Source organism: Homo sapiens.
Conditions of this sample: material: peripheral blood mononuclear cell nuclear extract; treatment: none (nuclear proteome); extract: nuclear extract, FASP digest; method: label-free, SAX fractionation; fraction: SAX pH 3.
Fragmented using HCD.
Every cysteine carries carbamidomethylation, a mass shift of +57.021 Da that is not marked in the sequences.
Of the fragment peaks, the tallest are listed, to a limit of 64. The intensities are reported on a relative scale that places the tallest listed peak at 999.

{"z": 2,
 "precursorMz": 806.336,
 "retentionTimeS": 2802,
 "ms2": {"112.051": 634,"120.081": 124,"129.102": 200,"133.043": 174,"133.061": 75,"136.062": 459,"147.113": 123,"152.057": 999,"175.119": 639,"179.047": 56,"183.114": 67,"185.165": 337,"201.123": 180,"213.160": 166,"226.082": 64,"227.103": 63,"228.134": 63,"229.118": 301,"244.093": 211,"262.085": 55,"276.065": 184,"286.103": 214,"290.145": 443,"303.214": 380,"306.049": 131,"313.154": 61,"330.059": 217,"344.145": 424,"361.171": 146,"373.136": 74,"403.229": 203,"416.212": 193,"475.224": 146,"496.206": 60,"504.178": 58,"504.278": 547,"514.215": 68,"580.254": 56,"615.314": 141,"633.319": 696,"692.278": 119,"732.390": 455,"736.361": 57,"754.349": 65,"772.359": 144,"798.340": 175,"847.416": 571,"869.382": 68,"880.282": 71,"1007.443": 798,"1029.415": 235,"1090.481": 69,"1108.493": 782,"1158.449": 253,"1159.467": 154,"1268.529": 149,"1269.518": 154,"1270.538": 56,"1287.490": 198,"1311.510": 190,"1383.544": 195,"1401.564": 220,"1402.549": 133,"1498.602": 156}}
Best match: LDDCTCDVETIDR (firm)
Modifications: only the fixed ones | Chemical formula: C62H102N18O28S2 | Backbone bonds with an ion: 11 of 12 | Taxon: Homo sapiens | Neutral mass: 1610.657 Da
Annotated peaks: y1 = 175.12; y2 = 290.15; y3 = 403.23; y4 = 504.28; y5 = 633.32; y6 = 732.39; y7 = 847.42; y8 = 1007.44; y9 = 1108.49; y10 = 1268.53; y11 = 1383.54; y11²⁺ = 692.28; b2 = 229.12; b3 = 344.15; b4 = 504.18; b7 = 880.28; y5-H2O = 615.31; y9-H2O = 1090.48; a2 = 201.12; internal-CT = 262.09; internal-DC = 276.07; imm C(cam) = 133.04